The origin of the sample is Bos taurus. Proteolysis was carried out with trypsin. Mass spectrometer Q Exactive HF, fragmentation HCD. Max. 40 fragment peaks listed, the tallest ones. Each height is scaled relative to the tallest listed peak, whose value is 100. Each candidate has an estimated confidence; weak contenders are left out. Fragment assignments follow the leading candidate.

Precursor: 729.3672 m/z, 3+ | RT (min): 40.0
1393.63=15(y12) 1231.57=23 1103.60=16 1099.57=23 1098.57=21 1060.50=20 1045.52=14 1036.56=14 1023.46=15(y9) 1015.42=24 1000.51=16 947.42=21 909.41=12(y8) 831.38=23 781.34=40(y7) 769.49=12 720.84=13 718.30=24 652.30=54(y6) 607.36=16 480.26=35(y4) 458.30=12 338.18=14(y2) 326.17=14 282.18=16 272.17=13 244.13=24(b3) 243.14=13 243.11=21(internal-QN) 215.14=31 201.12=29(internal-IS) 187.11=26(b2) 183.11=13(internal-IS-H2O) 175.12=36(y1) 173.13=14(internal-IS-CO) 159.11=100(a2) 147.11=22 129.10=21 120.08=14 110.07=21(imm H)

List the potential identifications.
SVGLISHVLEQNQEGDAAYR (confidence 99%)

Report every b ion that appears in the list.
b2 and b3.

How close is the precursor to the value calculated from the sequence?
The computed m/z is 729.3661; the error is therefore +1.6 ppm.

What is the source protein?
AU RNA binding methylglutaconyl-CoA hydratase (AUH, A0AAA9S6Z7), residues 250 to 269.

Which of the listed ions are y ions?
y1, y2, y4, y6, y7, y8, y9 and y12.